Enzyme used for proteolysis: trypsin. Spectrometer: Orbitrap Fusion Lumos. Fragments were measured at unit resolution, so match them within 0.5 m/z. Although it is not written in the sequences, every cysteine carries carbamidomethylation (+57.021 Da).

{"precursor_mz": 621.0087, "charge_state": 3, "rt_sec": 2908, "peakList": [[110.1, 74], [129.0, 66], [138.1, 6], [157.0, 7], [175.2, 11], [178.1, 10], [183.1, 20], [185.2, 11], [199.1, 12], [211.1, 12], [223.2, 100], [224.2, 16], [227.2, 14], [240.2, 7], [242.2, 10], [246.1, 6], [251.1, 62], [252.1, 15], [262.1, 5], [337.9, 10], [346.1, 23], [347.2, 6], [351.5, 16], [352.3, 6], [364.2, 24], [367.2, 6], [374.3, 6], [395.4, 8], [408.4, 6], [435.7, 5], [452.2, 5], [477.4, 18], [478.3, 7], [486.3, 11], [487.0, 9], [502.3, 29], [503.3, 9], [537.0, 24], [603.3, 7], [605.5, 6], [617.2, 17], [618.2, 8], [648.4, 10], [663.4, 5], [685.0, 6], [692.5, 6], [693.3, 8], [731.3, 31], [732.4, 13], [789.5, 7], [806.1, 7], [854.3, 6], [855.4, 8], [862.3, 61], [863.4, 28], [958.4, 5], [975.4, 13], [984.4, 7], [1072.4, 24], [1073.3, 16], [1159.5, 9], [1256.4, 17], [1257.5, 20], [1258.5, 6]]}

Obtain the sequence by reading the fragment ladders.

From precursor m/z 621.0087 and charge 3+, the neutral mass comes to 1860.004 Da.

y ladder (C-terminus first), start = water + proton (19.018):
y1 175.2: +156.2 = R
y2 246.1: +70.9 = A
y3 374.3: +128.2 = K/Q
y4 502.3: +128.0 = K/Q
y5 617.2: +114.9 = D
y6 731.3: +114.1 = N
y7 862.3: +131.0 = M
y8 975.4: +113.1 = L/I
y9 1072.4: +97.0 = P
y10 1159.5: +87.1 = S
y11 1256.4: +96.9 = P
Step from the final y ion to the whole peptide (MH+): 604.6 = an unassigned stretch

b series, read from the N-terminus, starting from a proton (1.007):
b2 251.1: +250.1 = tentatively H + L/I, or S + Y, order unknown
b3 364.2: +113.1 = L/I
b4 477.4: +113.2 = L/I
b5 605.5: +128.1 = K/Q
b7 789.5: +184.0 = tentatively A + L/I, or P + S, order unknown

That gives (250.1 Da)LL(K/Q)PSPLMND(K/Q)(K/Q)AR; these steps do not settle the rest. L = Leu or Ile.

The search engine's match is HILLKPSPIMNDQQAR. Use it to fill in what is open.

Gap 250.1 -> HI (250.143)
Total: 1860.004 Da calculated, 1860.004 Da from the precursor.

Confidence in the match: 0.99
Annotation: 110.1 (imm(H)), 157.0 (y1-H2O), 175.2 (y1), 183.1 (b3(2+)), 223.2 (a2), 246.1 (y2), 251.1 (b2), 346.1 (b3-H2O), 351.5 (b6(2+)), 364.2 (b3), 374.3 (y3), 395.4 (b7(2+)), 477.4 (b4), 478.3 (b4 13C), 502.3 (y4), 503.3 (y4 13C), 537.0 (y9(2+)), 605.5 (b5), 617.2 (y5), 618.2 (y5 13C), 693.3 (y12(2+)), 731.3 (y6), 732.4 (y6 13C), 789.5 (b7), 806.1 (y14(2+)), 862.3 (y7), 863.4 (y7 13C), 958.4 (y8-NH3), 975.4 (y8), 1072.4 (y9), 1073.3 (y9 13C), 1159.5 (y10), 1256.4 (y11)